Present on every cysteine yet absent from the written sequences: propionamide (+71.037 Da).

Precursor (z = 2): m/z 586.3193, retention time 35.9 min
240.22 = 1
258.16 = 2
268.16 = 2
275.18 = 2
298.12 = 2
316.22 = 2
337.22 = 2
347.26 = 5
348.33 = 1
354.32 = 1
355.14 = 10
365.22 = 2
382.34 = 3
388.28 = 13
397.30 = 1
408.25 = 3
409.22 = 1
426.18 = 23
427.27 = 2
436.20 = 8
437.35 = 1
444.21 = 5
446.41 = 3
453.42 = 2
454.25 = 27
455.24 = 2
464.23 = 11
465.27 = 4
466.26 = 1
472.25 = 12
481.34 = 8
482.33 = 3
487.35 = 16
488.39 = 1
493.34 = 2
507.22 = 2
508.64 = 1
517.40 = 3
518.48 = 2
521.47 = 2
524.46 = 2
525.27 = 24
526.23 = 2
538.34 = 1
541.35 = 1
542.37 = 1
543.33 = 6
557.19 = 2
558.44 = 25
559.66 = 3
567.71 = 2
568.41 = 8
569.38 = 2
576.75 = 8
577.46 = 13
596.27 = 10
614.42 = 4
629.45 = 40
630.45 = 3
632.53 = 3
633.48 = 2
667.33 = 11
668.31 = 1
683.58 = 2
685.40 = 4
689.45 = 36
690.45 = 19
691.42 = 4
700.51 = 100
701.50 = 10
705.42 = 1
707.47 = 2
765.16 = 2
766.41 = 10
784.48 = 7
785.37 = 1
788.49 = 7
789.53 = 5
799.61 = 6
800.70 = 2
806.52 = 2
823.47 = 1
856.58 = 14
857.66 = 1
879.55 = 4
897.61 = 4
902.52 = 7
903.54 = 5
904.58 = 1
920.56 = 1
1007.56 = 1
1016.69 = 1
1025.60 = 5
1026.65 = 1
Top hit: EGEGVAAAVLQK
Match confidence: 99%
Modified residues: none
Chemical formula: C50H86N14O18
Precursor error: -0.3 ppm
Matched intensity: 61%
Backbone bonds with an ion: 9 of 11
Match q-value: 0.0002
Observed mass: 1170.624 Da
Residues whose order the peaks leave open: E1-G2, Q11-K12
Peak labels: y7 700.51, y6 629.45, b5-H2O 454.25, y5 558.44, b6-H2O 525.27, y4 487.35, y9 856.58, y3 388.28, precursor-H2O(2+) 577.46, b5 472.25, b8-H2O 667.33, y7 iso1 701.50, b9-H2O 766.41, b4-H2O 355.14, b7-H2O 596.27, b9 784.48, b6 543.33, y8 799.61, a5 444.21, b8 685.40, b7 614.42, b10-H2O 879.55, b10 897.61, y6 iso1 630.45, y10(2+) 493.34, b6-H2O iso1 526.23, y8 iso1 800.70, b5-H2O iso1 455.24, y4 iso1 488.39, y9 iso1 857.66, b8-H2O iso1 668.31, b9 iso1 785.37

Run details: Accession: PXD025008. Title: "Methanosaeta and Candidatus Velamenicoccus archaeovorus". Conditions of this sample: run type: fraction series; organism: Methanosaeta and Candidatus Velamenicoccus archaeovorus (enrichment culture); material: cells; medium: methanogenic medium with limonene as carbon source; extract: 10 000 S pellet (10kS cells); fraction: gel slice 04. The sample was digested using trypsin. MS/MS on LTQ Orbitrap Velos, fragmentation by CID. Fragment tolerance: 0.5 m/z.